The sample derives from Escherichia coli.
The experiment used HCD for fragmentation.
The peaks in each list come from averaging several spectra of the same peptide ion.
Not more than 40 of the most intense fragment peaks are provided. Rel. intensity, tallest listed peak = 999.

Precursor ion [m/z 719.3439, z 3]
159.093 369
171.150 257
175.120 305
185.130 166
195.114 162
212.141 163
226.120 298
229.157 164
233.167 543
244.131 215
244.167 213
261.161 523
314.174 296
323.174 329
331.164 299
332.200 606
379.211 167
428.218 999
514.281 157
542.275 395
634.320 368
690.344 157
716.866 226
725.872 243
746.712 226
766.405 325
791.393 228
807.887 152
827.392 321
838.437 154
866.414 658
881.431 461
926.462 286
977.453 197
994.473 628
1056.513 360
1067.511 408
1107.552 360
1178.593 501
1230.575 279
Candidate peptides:
1) AVAHYPGMVYWDYNWRK (fairly high)
Modifications: none
Backbone bonds with an ion: 7 of 16
Residues whose order the peaks leave open: A1-H4, P6-M8, Y13-K17
Peak identities: Imm-W at 159.093; b_4+ at 379.211; a_5+ at 514.281; b_5+ at 542.275; y_5+ at 766.405; y_12++ at 807.887; b_8+ at 827.392; y_6+ at 881.431; b_9+ at 926.462; y_7+ at 1067.511; y_8+ at 1230.575